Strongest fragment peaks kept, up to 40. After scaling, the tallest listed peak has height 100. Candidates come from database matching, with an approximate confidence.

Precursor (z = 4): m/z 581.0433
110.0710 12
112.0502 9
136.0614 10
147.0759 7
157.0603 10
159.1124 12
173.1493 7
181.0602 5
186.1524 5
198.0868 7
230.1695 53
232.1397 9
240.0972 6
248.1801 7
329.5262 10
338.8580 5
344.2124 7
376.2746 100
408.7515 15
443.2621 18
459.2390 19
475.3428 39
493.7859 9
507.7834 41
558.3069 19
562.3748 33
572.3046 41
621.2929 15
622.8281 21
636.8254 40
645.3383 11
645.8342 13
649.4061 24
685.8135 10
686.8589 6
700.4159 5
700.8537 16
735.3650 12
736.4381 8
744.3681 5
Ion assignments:
376.2746	y1 +K(tmt)
475.3428	y2 +V
562.3748	y3 +S
649.4061	y4 +S
736.4381	y5 +S
344.2124	b1 +(tmt)-N
459.2390	b2 +D
408.7515	b3 2+ +K(tmt)
621.2929	b6 2+ +S(ph)EE
685.8135	b7 2+ +E
443.2621	b4-H3PO4 2+
507.7834	b5-H3PO4 2+
572.3046	b6-H3PO4 2+
636.8254	b7-H3PO4 2+
700.8537	b8-H3PO4 2+
744.3681	b9-H3PO4 2+
230.1695	cleaved tag
First choice: (tmt)-NDK(tmt)S(ph)EEEQSSSSVK(tmt) (almost certain, 99%)
PTMs: a TMT 6/10/11-plex tag on the N-terminus, a TMT 6/10/11-plex tag on K3, phosphorylation on S4 and a TMT 6/10/11-plex tag on K14
Chemical formula: C84[13C]12H161N21[15N]3O39P
Theoretical neutral mass: 2320.1404 Da
Precursor mass error: +1.6 ppm
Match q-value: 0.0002
Protein match: Heterogeneous nuclear ribonucleoproteins C1/C2 (HNRNPC, P07910)
Residues: 230-243
Protein's organism: Homo sapiens
Residues whose order the peaks leave open: S4-E6, Q8-S9

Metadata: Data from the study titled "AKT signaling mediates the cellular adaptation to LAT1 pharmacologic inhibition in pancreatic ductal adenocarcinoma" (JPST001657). The sample material stems from Homo sapiens. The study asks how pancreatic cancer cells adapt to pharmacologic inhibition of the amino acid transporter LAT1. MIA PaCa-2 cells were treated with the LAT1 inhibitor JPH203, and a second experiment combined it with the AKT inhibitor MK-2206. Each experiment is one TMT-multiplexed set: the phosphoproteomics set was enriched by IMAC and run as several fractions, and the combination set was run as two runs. Cleaved with trypsin. Run on Q Exactive.